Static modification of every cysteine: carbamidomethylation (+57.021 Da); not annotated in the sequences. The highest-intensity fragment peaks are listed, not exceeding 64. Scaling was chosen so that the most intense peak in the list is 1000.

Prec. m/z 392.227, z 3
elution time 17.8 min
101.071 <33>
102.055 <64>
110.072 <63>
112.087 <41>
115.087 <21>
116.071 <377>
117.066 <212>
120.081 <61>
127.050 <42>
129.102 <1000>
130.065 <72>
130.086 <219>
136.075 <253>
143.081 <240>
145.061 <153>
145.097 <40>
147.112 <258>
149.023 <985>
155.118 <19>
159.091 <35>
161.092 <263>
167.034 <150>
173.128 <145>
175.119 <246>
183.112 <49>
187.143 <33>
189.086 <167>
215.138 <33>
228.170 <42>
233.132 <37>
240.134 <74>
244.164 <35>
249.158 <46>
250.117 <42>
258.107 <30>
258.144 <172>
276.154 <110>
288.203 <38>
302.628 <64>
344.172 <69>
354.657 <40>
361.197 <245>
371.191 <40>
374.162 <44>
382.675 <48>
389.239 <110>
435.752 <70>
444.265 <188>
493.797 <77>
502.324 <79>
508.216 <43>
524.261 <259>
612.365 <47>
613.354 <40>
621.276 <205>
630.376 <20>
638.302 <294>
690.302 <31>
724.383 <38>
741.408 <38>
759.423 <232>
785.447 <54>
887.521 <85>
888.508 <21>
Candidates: {"STVKEQLIEK": "near certain, 99%"}
Modifications: none | Formula: C51H91N13O18 | Intensity explained: 39% | From protein: L-lactate dehydrogenase C chain (LDHC, P07864) | Residues: 2-11
Fragment matches:
101.071 <33> [imm Q]
102.055 <64> [imm E]
110.072 <63> [?]
112.087 <41> [?]
115.087 <21> [?]
116.071 <377> [?]
117.066 <212> [?]
120.081 <61> [?]
127.050 <42> [?]
129.102 <1000> [y1-H2O]
130.065 <72> [?]
130.086 <219> [y1-NH3]
136.075 <253> [?]
143.081 <240> [?]
145.061 <153> [?]
145.097 <40> [?]
147.112 <258> [y1]
149.023 <985> [?]
155.118 <19> [?]
159.091 <35> [?]
161.092 <263> [a2]
167.034 <150> [?]
173.128 <145> [?]
175.119 <246> [?]
183.112 <49> [?]
187.143 <33> [?]
189.086 <167> [b2]
215.138 <33> [?]
228.170 <42> [?]
233.132 <37> [?]
240.134 <74> [?]
244.164 <35> [?]
249.158 <46> [?]
250.117 <42> [?]
258.107 <30> [?]
258.144 <172> [y2-H2O]
276.154 <110> [y2]
288.203 <38> [?]
302.628 <64> [?]
344.172 <69> [?]
354.657 <40> [?]
361.197 <245> [?]
371.191 <40> [internal EQL]
374.162 <44> [?]
382.675 <48> [?]
389.239 <110> [y3]
435.752 <70> [y7-NH3^2+]
444.265 <188> [y7^2+]
493.797 <77> [y8^2+]
502.324 <79> [y4]
508.216 <43> [?]
524.261 <259> [?]
612.365 <47> [y5-H2O]
613.354 <40> [y5-NH3]
621.276 <205> [?]
630.376 <20> [y5]
638.302 <294> [?]
690.302 <31> [?]
724.383 <38> [?]
741.408 <38> [y6-H2O]
759.423 <232> [y6]
785.447 <54> [?]
887.521 <85> [y7]
888.508 <21> [?]

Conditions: Source organism: Homo sapiens. enzyme=trypsin. Fragmentation | HCD.